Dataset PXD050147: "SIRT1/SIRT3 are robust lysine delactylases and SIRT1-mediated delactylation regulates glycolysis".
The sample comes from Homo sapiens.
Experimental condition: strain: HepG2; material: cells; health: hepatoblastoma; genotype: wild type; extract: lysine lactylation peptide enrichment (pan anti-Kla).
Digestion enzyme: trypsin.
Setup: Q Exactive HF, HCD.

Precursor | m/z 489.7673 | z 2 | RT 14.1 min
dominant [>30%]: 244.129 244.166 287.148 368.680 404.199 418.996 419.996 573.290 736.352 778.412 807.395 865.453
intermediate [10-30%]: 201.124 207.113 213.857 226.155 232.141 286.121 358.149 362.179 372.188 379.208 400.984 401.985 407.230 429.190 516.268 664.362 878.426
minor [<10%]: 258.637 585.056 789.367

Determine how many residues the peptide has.
The peptide has 8 residues.

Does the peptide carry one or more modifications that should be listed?
Yes, the peptide bears lactylation on K5.

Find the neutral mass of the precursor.
With 1.00728 as the proton mass, (m/z − 1.00728) × 2 = 977.520 Da.

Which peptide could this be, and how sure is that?
LSNGK(+72.02)YPK (highly likely)

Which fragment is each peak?
201.12 → b2
226.16 → y2-18
244.17 → y2
372.19 → b4
407.23 → y3
664.36 → y5
778.41 → y6

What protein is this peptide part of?
BCL-6 corepressor (BCOR, Q6W2J9), residues 388 to 395.

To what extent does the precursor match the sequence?
From the calculated m/z, 489.7664, an error of +1.9 ppm follows.

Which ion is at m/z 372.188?
The annotation at m/z 372.188 is b4, which stands for the first 4 residues (LSNG), charge 1+.